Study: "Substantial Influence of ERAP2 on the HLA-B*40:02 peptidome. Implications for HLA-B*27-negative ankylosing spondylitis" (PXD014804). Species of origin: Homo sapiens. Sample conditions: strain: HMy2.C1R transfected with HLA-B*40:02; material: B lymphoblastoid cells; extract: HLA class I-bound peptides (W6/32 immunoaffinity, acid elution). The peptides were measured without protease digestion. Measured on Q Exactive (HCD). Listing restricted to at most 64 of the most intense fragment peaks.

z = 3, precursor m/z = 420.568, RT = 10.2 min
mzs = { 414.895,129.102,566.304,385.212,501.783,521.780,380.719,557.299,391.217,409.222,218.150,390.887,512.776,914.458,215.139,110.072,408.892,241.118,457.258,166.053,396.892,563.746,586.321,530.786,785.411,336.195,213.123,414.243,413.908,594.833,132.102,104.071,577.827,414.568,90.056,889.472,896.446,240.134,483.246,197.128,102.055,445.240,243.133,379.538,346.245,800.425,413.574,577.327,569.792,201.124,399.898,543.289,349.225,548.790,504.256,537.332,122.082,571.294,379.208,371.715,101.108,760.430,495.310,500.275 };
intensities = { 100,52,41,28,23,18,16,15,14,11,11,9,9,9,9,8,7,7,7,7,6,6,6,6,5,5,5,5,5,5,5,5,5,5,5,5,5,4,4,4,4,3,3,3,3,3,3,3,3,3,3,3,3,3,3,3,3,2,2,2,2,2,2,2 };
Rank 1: KEIEEREKKA (0.90)
Chemical formula: C53H94N16O19
Theoretical neutral mass: 1258.6881 Da
Explained intensity: 57%
Backbone bonds with an ion: 8 of 9
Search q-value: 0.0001
Protein: Ran-specific GTPase-activating protein (RANBP1, P43487)
Taxon: Homo sapiens
Measured neutral mass: 1258.682 Da
Order not shown by the fragments: E5-R6
Peak assignments:
mz,ion
90.056,y1
101.108,a1
102.055,imm(E)
201.124,y2-NH3
215.139,int EI-CO
218.150,y2
240.134,b2-H2O
241.118,b2-NH3
243.133,int EI
346.245,y3
371.715,y6-H2O++
380.719,y6++
414.243,int REK
414.568,precursor-H2O+++
414.895,precursor-NH3+++
445.240,y7++
483.246,b4-NH3
500.275,b4
501.783,y8++
512.776,b8-H2O++
521.780,b8++
543.289,int EREK
557.299,y9-H2O++
566.304,y9++
760.430,y6
785.411,b6
889.472,y7
896.446,b7-H2O
914.458,b7